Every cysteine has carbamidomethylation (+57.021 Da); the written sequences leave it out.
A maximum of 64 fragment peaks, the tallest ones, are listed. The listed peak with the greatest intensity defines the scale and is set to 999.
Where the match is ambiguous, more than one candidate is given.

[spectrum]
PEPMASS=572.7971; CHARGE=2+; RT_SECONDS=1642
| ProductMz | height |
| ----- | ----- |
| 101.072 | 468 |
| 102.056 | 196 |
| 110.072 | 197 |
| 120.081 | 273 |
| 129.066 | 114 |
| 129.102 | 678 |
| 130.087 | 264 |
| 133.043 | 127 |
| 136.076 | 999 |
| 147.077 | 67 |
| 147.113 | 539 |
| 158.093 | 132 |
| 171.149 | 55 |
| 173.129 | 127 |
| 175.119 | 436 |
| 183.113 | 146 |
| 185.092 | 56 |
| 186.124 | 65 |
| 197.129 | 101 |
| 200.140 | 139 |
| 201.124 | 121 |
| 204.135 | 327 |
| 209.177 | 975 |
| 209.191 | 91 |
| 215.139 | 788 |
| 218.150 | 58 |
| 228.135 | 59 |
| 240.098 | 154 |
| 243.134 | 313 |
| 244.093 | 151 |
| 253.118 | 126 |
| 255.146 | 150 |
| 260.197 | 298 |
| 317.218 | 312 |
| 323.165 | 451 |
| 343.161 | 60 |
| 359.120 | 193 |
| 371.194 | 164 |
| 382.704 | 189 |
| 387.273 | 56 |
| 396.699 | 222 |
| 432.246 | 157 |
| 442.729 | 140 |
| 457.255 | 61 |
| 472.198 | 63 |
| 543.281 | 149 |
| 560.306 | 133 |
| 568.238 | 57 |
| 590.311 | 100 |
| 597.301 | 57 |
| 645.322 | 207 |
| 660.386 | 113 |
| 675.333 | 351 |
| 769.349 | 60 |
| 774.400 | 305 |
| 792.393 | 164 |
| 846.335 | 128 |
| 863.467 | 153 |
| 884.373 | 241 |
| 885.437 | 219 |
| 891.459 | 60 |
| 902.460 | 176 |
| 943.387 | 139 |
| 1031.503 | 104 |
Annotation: 147.113 (y(1)); 204.135 (y(2)); 317.218 (y(3)); 432.246 (y(4)); 560.306 (y(5)); 675.333 (y(6)); 774.400 (y(7)); 902.460 (y(8)); 1031.503 (y(9)); 243.134 (b(2)); 371.194 (b(3)); 129.102 (y(1)-H2O); 130.087 (y(1)-NH3); 186.124 (y(2)-H2O); 543.281 (y(5)-NH3); 885.437 (y(8)-NH3); 442.729 (y(8)-H2O^2); 215.139 (a(2)); 343.161 (int QVD); 359.120 (int DQD); 101.072 (immonium Q); 102.056 (immonium E)
Hits:
1. LEQVDQDLGK (confidence 0.99)
Modified residues: none
Share of listed intensity explained: 44%
Neutral mass: 1143.580 Da
Order taken from the database: none

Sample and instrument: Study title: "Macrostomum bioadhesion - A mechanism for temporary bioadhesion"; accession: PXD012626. Organism of origin: Macrostomum lignano. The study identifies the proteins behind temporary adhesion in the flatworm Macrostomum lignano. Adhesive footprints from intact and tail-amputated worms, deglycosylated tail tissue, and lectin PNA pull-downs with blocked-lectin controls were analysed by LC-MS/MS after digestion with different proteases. Sample details: strain: DV1; material: tail tissue; extract: deglycosylated. Digest: trypsin. Measured on Q Exactive (HCD).